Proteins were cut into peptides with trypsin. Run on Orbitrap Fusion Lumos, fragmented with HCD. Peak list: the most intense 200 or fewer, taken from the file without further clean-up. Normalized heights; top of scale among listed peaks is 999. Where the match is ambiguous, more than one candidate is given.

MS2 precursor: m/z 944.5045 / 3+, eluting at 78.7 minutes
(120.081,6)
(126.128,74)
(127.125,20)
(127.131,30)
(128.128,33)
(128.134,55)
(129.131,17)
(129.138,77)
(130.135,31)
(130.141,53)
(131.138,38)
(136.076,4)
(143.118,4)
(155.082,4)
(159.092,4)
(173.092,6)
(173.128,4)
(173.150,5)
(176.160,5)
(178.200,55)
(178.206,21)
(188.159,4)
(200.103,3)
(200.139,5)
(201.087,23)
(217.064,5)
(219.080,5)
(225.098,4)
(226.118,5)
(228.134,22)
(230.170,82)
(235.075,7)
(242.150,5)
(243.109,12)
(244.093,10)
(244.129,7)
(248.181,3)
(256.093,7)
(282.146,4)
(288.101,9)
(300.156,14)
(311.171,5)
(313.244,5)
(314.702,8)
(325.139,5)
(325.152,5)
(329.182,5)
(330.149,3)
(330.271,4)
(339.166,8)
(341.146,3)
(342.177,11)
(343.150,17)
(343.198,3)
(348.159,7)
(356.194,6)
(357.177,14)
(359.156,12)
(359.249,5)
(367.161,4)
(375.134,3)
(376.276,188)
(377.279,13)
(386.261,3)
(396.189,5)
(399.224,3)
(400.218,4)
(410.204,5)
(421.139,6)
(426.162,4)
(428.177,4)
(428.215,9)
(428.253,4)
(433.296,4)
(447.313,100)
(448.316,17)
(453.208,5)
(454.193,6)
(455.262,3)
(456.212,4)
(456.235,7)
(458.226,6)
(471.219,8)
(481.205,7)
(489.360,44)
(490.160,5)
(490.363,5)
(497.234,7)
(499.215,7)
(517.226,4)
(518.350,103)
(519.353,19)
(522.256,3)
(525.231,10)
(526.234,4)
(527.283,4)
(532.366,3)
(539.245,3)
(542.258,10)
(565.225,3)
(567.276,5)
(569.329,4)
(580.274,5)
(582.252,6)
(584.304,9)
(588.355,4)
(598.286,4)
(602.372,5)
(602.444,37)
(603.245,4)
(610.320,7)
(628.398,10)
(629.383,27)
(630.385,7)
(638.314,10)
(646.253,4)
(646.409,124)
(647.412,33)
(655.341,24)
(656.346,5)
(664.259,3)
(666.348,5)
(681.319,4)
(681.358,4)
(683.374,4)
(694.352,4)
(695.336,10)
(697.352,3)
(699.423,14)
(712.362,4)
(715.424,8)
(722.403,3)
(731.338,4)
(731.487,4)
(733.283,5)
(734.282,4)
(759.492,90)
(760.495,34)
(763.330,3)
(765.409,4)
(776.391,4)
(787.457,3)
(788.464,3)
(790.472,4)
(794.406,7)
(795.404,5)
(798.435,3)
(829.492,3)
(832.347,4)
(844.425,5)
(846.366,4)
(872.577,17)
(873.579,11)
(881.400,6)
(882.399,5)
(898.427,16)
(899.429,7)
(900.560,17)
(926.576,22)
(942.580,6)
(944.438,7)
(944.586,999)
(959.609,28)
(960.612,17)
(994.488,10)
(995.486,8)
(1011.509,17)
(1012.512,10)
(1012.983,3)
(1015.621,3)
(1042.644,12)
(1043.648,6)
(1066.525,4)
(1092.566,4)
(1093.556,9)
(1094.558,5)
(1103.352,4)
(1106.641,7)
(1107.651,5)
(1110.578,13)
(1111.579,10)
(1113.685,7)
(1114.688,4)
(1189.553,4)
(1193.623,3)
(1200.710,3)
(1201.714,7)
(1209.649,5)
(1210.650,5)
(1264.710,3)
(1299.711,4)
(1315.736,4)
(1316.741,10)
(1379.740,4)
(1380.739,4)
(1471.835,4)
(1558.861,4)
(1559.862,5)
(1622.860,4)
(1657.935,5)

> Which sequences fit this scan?
AEVQNLGGELVVSGVDSAM(+15.99)SLIQAAK(+229.16) (almost certain, 99%)

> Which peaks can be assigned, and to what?
126.128 reporter ion, 127.125 reporter ion, 127.131 reporter ion, 128.128 reporter ion, 128.134 reporter ion, 129.131 reporter ion, 129.138 reporter ion, 130.135 reporter ion, 130.141 reporter ion, 131.138 reporter ion, 173.092 a2, 200.103 QA internal, 200.139 VQ-CO internal, 201.087 b2, 217.064 M(+15.99)S-H2O internal, 219.080 AM(+15.99) internal, 226.118 VSG-H2O internal, 228.134 VQ internal, 230.170 whole tag, 235.075 M(+15.99)S internal, 242.150 IQ internal, 243.109 QN internal, 244.093 GGE internal, 244.129 VSG internal, 282.146 b3-H2O, 300.156 b3, 330.149 M(+15.99)SL-H2O internal, 339.166 EVQ-H2O internal, 342.177 VQN internal, 343.198 VVSG internal, 348.159 M(+15.99)SL internal, 356.194 QNL internal, 357.177 EVQ internal, 359.156 SGVD internal, 359.249 y1-NH3, 376.276 y1, 377.279 y1 iso1, 399.224 GELV internal, 400.218 a4, 410.204 b4-H2O, 421.139 DSAM(+15.99) internal, 428.215 b4, 447.313 y2, 448.316 y2 iso1, 455.262 VQNL internal, 471.219 EVQN internal, 518.350 y3, 519.353 y3 iso1, 525.231 b5-NH3, 526.234 b5-NH3 iso1, 542.258 b5, 628.398 y4-H2O, 629.383 y4-NH3, 630.385 y4-NH3 iso1, 638.314 b6-NH3, 646.409 y4, 647.412 y4 iso1, 655.341 b6, 656.346 b6 iso1, 694.352 b7-H2O, 695.336 b7-NH3, 712.362 b7, 759.492 y5, 760.495 y5 iso1, 872.577 y6, 873.579 y6 iso1, 881.400 b9-NH3, 882.399 b9-NH3 iso1, 898.427 b9, 899.429 b9 iso1, 942.580 y7-NH3, 959.609 y7, 960.612 y7 iso1, 994.488 b10-NH3, 995.486 b10-NH3 iso1, 1011.509 b10, 1012.512 b10 iso1, 1042.644 y8-CH4SO, 1043.648 y8-CH4SO iso1, 1092.566 b11-H2O, 1093.556 b11-NH3, 1094.558 b11-NH3 iso1, 1106.641 y8, 1107.651 y8 iso1, 1110.578 b11, 1111.579 b11 iso1, 1113.685 y9-CH4SO, 1114.688 y9-CH4SO iso1, 1200.710 y10-CH4SO, 1209.649 b12, 1210.650 b12 iso1, 1264.710 y10, 1315.736 y11-CH4SO, 1379.740 y11, 1380.739 y11 iso1, 1471.835 y13-CH4SO, 1558.861 y14-CH4SO, 1559.862 y14-CH4SO iso1, 1622.860 y14, 1657.935 y15-CH4SO

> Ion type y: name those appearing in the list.
y1, y2, y3, y4, y5, y6, y7, y8, y10, y11 and y14.

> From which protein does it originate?
Catenin alpha-1 (Ctnna1, P26231), residues 798 to 823.